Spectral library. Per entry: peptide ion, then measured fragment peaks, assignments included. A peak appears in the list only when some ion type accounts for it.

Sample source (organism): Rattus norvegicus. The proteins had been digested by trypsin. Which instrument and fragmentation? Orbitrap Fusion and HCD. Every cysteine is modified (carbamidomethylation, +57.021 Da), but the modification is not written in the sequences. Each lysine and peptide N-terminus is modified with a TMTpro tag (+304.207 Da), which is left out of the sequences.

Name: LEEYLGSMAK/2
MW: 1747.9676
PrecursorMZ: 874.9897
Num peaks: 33
136.076 5 Imm-Y
305.214 76 tag ion
390.304 48 a1
404.146 5 int. EEY-H2O
406.197 4 int. EYL
418.298 95 b1
422.156 6 int. EEY
451.320 100 y1
519.346 14 a2
522.357 69 y2
547.341 60 b2
648.389 22 a3
653.397 32 y3
676.384 92 b3
740.429 24 y4
797.451 76 y5
811.452 26 a4
839.447 99 b4
865.984 5 p-H2O²⁺
910.534 34 y6
924.536 14 a5
952.530 47 b5
1009.551 33 b6
1068.589 4 a7
1073.597 22 y7
1078.574 14 b7-H2O
1096.583 34 b7
1199.632 7 a8
1202.640 15 y8
1209.614 17 b8-H2O
1227.623 11 b8
1298.661 13 b9
1331.680 14 y9
Assignment confidence: 99%

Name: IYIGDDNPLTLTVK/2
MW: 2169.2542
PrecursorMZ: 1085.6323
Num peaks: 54
183.149 4 int. PL-CO
211.144 2 int. PL
215.139 2 int. LT
249.160 3 int. YI-CO
277.154 2 int. YI
294.181 10 int. PLT-H2O
298.176 3 int. TLT-H2O
305.214 38 tag ion
312.192 7 int. PLT
316.187 1 int. TLT
325.187 1 int. NPL
390.304 40 a1
402.126 4 int. GDDN
418.298 100 b1
425.276 2 int. PLTL
451.320 73 y1
526.324 2 int. PLTLT
550.388 31 y2
553.367 8 a2
581.362 64 b2
633.426 2 y3-H2O
651.436 46 y3
666.451 9 a3
694.446 34 b3
746.509 2 y4-H2O
751.467 8 b4
764.520 22 y4
847.555 2 y5-H2O
865.568 20 y5
866.494 17 b5
978.651 2 y6
981.521 25 b6
1057.694 2 y7-H2O
1067.568 5 a7
1075.704 20 y7
1076.631 2 p-H2O²⁺
1077.124 3 p-NH3²⁺
1077.551 1 b7-H2O
1078.540 3 b7-NH3
1095.564 39 b7
1189.747 6 y8
1192.617 4 b8
1277.704 3 a9
1304.774 3 y9
1305.700 7 b9
1388.738 6 b10-H2O
1406.748 5 b10
1476.822 4 y11
1501.821 3 b11-H2O
1519.832 2 b11
1589.904 1 y12
1602.867 2 b12-H2O
1620.879 2 b12
1752.967 2 y13
Assignment confidence: 99%

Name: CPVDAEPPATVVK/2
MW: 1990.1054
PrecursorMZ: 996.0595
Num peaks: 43
169.133 4 int. PV-CO
187.071 2 int. DA
195.113 3 int. PP
197.128 2 int. PV
201.087 2 int. AE
252.134 3 int. PAT-H2O
266.150 7 int. PPA
270.145 3 int. PAT
305.214 20 tag ion
312.155 10 int. PVD
367.197 10 int. PPAT
383.192 3 int. PVDA
437.250 29 a1
451.320 63 y1
465.245 100 b1
466.266 12 int. PPATV
508.327 17 y7²⁺
512.234 6 int. PVDAE
550.388 40 y2
562.298 4 b2
565.334 11 int. PPATVV
609.288 3 int. PVDAEP
633.371 12 a3
649.456 17 y3
661.366 18 b3
750.504 14 y4
776.393 46 b4
821.541 5 y5
847.429 22 b5
918.594 15 y6
948.477 10 a6
958.463 3 b6-H2O
976.472 65 b6
987.048 3 p-H2O²⁺
1015.646 99 y7
1073.529 3 b7
1126.678 4 y8-H2O
1144.689 3 y8
1215.725 9 y9
1241.619 3 b9
1330.753 4 y10
1342.664 2 b10
1526.875 5 y12
Assignment confidence: 99%